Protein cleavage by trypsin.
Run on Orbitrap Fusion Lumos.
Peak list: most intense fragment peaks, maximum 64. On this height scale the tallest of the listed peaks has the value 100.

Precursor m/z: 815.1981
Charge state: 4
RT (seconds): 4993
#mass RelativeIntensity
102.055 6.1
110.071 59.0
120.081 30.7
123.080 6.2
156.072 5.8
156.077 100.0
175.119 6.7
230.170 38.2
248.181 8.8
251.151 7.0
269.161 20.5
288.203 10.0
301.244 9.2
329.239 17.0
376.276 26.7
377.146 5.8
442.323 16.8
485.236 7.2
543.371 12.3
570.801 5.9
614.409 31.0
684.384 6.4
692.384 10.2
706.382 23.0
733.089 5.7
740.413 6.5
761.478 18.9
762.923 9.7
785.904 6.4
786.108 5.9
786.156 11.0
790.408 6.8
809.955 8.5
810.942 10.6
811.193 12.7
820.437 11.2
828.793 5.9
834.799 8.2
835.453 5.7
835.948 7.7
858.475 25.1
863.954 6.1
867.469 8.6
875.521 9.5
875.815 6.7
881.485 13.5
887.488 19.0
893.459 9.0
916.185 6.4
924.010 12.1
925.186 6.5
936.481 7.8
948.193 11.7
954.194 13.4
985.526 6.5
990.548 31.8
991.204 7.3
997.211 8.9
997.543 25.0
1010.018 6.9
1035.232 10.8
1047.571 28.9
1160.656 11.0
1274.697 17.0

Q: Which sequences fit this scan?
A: (+229.16)-VITAFNDGLNHLDSLK(+229.16)GTFASLSELH
P(correct): 0.99

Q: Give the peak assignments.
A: 156.077 y1 +H, 269.161 y2 +L, 485.236 y4 +SE, 809.955 y13++, 867.469 y14++ +D, 924.010 y15++ +L, 329.239 b1 +(+229.16)-V, 442.323 b2 +I, 543.371 b3 +T, 614.409 b4 +A, 761.478 b5 +F, 875.521 b6 +N, 990.548 b7 +D, 1047.571 b8 +G, 1160.656 b9 +L, 1274.697 b10 +N, 706.382 b11++ +H, 762.923 b12++ +L, 820.437 b13++ +D, 863.954 b14++ +S, 733.089 b16+++ +LK(+229.16), 834.799 b19+++ +GTF, 858.475 b20+++ +A, 887.488 b21+++ +S, 925.186 b22+++ +L, 954.194 b23+++ +S, 997.211 b24+++ +E, 251.151 y2-H2O, 301.244 a1, 810.942 precursor-NH3++++, 377.146 internal FND, 102.055 immonium E, 110.071 immonium H, 120.081 immonium F, 230.170 cleaved tag, 811.193 precursor-NH3++++ iso1, 997.543 b24+++ iso1

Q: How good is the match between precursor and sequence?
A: theoretical_mz=815.1947; error=+4.1 ppm.

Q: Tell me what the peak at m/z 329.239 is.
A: Ion: b1. m/z: 329.239. Corresponds to the first residue (V), charge 1+.